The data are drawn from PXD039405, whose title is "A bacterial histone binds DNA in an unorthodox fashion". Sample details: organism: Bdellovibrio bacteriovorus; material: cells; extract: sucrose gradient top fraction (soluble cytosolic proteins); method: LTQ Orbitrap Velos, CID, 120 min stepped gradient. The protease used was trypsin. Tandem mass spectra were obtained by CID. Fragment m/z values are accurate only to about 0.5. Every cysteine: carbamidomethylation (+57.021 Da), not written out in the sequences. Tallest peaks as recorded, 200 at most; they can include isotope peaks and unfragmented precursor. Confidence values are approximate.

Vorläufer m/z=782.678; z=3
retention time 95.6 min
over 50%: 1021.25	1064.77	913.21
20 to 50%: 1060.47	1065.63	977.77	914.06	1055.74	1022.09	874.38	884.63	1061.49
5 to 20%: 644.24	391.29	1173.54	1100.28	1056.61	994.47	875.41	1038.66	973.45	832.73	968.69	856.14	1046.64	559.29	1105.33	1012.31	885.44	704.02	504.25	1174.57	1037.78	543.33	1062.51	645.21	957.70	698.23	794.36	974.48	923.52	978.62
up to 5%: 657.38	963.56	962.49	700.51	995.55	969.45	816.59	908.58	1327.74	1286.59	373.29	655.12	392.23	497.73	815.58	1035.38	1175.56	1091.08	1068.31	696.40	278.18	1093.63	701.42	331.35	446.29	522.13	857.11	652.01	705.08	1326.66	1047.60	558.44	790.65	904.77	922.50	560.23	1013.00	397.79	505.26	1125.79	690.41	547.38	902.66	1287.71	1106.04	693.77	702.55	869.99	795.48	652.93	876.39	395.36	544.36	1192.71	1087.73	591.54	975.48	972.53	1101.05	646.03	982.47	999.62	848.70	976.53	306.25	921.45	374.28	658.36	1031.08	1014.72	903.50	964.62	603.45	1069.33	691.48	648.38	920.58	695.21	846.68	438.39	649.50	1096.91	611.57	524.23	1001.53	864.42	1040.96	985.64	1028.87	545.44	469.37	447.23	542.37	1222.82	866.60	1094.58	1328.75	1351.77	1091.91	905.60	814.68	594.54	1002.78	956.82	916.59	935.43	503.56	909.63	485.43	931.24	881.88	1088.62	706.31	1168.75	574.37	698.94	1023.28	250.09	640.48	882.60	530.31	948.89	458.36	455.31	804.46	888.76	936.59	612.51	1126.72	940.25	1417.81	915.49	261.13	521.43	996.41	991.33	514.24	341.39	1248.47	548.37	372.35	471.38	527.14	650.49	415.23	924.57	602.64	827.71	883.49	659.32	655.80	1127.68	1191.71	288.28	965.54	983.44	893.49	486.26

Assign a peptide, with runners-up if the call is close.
{"M(+15.99)ASSEGGMDIEEVAEHNPDAIK": 0.99}

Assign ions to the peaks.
{"331.35": "y3", "446.29": "y4", "543.33": "y5", "657.38": "y6", "794.36": "y7", "923.52": "y8", "994.47": "y9", "1093.63": "y10", "856.14": "y15^2", "884.63": "y16^2", "913.21": "y17^2", "977.77": "y18^2", "1021.25": "y19^2", "1064.77": "y20^2", "306.25": "b3", "522.13": "b5", "968.69": "y18-18^2", "1055.74": "y20-18^2", "278.18": "a3", "1100.28": "y21^2 or b21^2", "544.36": "y5 13C", "658.36": "y6 13C", "795.48": "y7 13C", "924.57": "y8 13C", "1094.58": "y10 13C"}

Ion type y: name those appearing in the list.
y3, y4, y5, y6, y7, y8, y9, y10, y15, y16, y17, y18, y19 and y20.

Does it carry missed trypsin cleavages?
Missed cleavages: none.

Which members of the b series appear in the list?
b3 and b5.

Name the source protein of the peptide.
Succinate--CoA ligase [ADP-forming] subunit beta (sucC, Q6MGW1, Bdellovibrio bacteriovorus), residues 124 to 145.